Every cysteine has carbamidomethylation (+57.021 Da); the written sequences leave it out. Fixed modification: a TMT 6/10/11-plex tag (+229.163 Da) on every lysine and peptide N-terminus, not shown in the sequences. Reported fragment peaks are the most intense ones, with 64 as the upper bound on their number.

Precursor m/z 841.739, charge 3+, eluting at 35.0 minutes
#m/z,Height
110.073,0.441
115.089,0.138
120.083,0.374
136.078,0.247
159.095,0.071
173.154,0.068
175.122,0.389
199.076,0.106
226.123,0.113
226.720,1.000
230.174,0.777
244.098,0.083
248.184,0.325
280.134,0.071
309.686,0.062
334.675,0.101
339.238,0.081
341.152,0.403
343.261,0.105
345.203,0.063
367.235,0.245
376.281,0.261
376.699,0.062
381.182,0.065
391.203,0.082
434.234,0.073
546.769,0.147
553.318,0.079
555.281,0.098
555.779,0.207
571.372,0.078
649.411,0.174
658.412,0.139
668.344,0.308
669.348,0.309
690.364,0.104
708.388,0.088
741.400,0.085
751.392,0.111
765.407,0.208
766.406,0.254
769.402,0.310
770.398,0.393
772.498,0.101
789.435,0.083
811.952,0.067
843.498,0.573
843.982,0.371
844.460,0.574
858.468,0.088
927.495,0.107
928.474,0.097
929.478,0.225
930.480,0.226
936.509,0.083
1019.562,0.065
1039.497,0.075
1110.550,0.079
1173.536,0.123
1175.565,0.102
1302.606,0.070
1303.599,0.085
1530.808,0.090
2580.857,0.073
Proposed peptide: HWDTPQDLEDEYGGFLSER
Conf.: high, 99%
Modified residues: only the fixed ones; Formula: C109[13C]4H160N27[15N]O38; Matched intensity: 41%; Bonds covered: 11 of 18; Measured neutral mass: 2522.195 Da; Peptide ends: one end was not made by the enzyme
Peak labels: 110.073 = imm. H | 120.083 = imm. F | 136.078 = imm. Y | 159.095 = imm. W | 175.122 = y1 | 230.174 = cleaved tag | 334.675 = b3++ | 339.238 = a1 | 341.152 = int PQD | 367.235 = b1 | 391.203 = y3 | 546.769 = b7-NH3++ | 553.318 = b2 | 555.281 = b7++ | 668.344 = b3 | 690.364 = y6-H2O | 708.388 = y6 | 741.400 = a4 | 751.392 = b4-H2O | 765.407 = y7 | 769.402 = b4 | 928.474 = y8 | 1039.497 = y9-H2O | 1110.550 = b17++

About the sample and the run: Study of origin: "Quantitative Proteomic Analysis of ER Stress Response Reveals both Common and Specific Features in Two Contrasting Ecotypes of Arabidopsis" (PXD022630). The sample was taken from Arabidopsis thaliana. Sample conditions: material: whole seedlings. Cleavage enzyme: trypsin. The fragmentation method was HCD, and the measurements were made on Q Exactive.